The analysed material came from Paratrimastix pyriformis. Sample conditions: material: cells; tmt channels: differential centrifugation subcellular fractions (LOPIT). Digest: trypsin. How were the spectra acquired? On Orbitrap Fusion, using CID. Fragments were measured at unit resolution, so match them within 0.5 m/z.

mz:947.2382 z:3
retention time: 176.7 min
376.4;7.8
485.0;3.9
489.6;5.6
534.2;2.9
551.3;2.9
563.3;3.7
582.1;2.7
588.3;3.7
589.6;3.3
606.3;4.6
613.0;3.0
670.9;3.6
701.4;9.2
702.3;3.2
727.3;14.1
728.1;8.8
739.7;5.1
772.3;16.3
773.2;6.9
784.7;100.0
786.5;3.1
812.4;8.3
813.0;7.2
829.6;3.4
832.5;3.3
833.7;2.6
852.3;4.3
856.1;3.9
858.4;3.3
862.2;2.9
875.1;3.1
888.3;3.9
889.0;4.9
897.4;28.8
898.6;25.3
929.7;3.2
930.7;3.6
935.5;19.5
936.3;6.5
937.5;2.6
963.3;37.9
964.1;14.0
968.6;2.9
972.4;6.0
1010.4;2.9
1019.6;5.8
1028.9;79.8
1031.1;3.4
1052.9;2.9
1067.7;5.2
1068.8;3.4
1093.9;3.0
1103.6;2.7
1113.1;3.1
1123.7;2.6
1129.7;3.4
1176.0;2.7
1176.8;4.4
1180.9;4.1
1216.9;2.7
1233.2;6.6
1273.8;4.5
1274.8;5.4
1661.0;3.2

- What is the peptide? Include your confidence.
  1. [TMT6plex]-AVSTLAPVVGSEIIGSTMLPVVLK[TMT6plex] (confidence 99%)

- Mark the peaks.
  - y5, 784.7
- b19(2+) or y7, 1028.9
- b18-18(2+), 963.3
- b17-18(2+) or y6, 897.4
- b6, 772.3
- b13(2+), 727.3
- b5, 701.4
- b15(2+), 812.4
- y1, 376.4
- b6 isotope, 773.2
- y2, 489.6
- b9, 1067.7
- y10, 1273.8
- b16(2+), 856.1
- b9 isotope, 1068.8
- y8, 1129.7
- b5 isotope, 702.3
- b8, 968.6
- y9, 1216.9

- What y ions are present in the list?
  y1, y2, y5, y8, y9 and y10.

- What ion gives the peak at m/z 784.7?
  At m/z 784.7: y5, corresponding to the last 5 residues (PVVLK), charge 1+.